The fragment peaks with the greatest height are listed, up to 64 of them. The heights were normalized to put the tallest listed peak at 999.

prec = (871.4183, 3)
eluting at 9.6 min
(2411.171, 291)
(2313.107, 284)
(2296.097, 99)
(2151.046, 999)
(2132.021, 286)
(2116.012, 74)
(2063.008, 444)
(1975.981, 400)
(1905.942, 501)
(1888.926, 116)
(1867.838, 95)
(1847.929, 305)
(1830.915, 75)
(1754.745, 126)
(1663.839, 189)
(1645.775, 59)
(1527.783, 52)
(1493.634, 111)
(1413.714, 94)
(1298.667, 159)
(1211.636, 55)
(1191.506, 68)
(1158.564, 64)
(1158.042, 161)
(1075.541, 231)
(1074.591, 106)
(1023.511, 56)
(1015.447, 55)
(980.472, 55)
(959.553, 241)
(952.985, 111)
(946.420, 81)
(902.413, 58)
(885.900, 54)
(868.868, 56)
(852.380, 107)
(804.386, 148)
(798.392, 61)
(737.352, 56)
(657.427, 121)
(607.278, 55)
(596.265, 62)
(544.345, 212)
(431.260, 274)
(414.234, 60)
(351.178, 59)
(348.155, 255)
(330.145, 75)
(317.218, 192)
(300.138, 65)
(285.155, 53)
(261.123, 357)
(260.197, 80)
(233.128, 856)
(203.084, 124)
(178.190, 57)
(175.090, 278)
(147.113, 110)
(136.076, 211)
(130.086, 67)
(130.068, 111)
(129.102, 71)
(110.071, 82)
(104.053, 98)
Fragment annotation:
104.053: Imm-M
110.071: Imm-H
129.102: y1-H2O
130.086: y1-NH3
136.076: Imm-Y
147.113: y1
175.090: a2
203.084: b2
233.128: int PY-CO
260.197: y2
261.123: int PY
285.155: int LNG
300.138: b3
317.218: y3
330.145: int PYS-H2O
348.155: int PYS
414.234: y4-NH3
431.260: y4
544.345: y5
657.427: y6
952.985: y18^2+
959.553: y9
1074.591: y10
1211.636: y11
1298.667: y12
1663.839: y15
1830.915: y17-NH3
1847.929: y17
1975.981: y19
2063.008: y20
2132.021: y21-H2O
2296.097: y22-NH3
2313.107: y22
Peptide candidates:
* MAPYSSAGPSHLDSHDSSQLLNGLK (almost certain, 99%)
PTMs: none; Calculated mass: 2611.2337 Da; Share of listed intensity explained: 61%; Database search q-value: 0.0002; Precursor neutral mass: 2611.233 Da; Residues whose order the peaks leave open: M1-A2, Y4-S5, P9-S10, H11-D13, S17-Q19

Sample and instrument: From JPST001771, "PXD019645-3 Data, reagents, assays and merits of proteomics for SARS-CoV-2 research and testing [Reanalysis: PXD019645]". Sample conditions: material: cells. Cleaved with trypsin. Which instrument? Orbitrap Fusion Lumos.